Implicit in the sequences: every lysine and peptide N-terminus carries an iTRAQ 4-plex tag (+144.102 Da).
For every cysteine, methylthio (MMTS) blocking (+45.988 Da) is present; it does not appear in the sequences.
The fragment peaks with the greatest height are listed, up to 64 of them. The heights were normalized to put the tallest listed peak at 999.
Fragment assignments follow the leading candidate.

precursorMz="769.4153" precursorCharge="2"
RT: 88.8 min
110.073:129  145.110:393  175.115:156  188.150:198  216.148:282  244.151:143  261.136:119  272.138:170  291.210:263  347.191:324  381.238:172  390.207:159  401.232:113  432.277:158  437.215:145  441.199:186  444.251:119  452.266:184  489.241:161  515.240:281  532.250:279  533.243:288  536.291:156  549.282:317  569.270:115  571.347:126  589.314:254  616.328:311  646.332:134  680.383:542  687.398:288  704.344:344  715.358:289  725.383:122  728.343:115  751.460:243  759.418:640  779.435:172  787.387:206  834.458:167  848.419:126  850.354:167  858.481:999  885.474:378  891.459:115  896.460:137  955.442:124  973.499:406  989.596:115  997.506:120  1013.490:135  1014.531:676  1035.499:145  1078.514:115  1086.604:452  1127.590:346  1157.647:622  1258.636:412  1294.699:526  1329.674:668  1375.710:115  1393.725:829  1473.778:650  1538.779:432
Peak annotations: y(4) at 549.282, y(6) +PI at 759.418, y(7) +V at 858.481, y(8) +D at 973.499, y(9) +L at 1086.604, y(10) +A at 1157.647, y(11) +H at 1294.699, b(2) +VH at 381.238, b(3) +A at 452.266, b(5) +LD at 680.383, b(8) +VPI at 989.596, y(2)-NH3 at 272.138, y(4)-NH3 at 532.250, HALD internal at 437.215, imm. H at 110.073, whole tag at 145.110
Best hit: VHALDVPIPYNR (90%)
Calculated monoisotopic mass: 1536.8534 Da; Share of listed intensity explained: 34%; Order not fixed by the main ion series: P7-I8, P9-R12

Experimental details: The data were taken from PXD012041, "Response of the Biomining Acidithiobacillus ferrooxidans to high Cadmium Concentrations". Sample from Acidithiobacillus ferrooxidans ATCC 53993. The sample: strain: ATCC 53993; material: cells; itraq mix: control (114), adapted to 100 mM CdSO4 (115), 60 min shock in 75 mM CdSO4 (116). Protease: trypsin. The mass spectrometer was TripleTOF 5600.